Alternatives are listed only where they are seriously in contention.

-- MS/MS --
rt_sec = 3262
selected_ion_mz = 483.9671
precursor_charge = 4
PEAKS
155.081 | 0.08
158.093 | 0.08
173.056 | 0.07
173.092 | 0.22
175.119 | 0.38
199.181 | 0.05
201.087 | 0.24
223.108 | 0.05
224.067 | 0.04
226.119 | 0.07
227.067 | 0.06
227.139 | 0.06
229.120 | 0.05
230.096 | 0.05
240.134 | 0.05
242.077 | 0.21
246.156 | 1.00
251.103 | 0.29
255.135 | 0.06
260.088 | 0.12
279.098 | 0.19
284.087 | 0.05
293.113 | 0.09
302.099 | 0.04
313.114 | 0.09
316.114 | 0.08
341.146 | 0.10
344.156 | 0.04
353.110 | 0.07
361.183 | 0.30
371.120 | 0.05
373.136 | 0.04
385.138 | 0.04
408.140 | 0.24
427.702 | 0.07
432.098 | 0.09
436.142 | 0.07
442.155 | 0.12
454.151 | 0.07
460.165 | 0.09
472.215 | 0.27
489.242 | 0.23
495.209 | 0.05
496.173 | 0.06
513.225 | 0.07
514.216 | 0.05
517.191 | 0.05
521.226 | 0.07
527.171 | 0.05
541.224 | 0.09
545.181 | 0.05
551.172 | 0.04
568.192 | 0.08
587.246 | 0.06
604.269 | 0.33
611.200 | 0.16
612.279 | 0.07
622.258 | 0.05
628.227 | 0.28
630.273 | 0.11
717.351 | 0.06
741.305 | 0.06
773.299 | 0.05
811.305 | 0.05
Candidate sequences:
#1 AEDGSVIDYELIDQDAR with an aluminium ion in place of three protons (+23.958 Da) (unlocalised) [0.90]
Protein match: Annexin A2 (ANXA2, P07355)
Location: 180-196
Precursor neutral mass: 1931.839 Da
Fragment assignments: 158.093 is y1-17, 173.056 is int DG, 173.092 is a2, 175.119 is y1, 201.087 is b2, 229.120 is int ID, 242.077 is int DGS-18, 246.156 is y2, 251.103 is int DY-28, 260.088 is int DGS, 279.098 is int DY, 284.087 is int EDG-18, 293.113 is int YE, 302.099 is int EDG, 316.114 is b3, 344.156 is y3-17, 361.183 is y3, 373.136 is b4, 408.140 is int DYE, 427.702 is y7(2+), 442.155 is b5-18, 460.165 is b5, 472.215 is y4-17, 489.242 is y4, 521.226 is int IDYE, 541.224 is b6-18, 611.200 is y5-17, 622.258 is y10-18(2+), 628.227 is y5, 741.305 is y6

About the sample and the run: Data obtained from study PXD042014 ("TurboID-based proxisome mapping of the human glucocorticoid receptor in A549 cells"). The sample was prepared from Homo sapiens. Experimental condition: strain: A549; material: cells; extract: streptavidin pull-down of biotinylated proteins. Proteins were cut into peptides with trypsin. Setup: Q Exactive HF, HCD.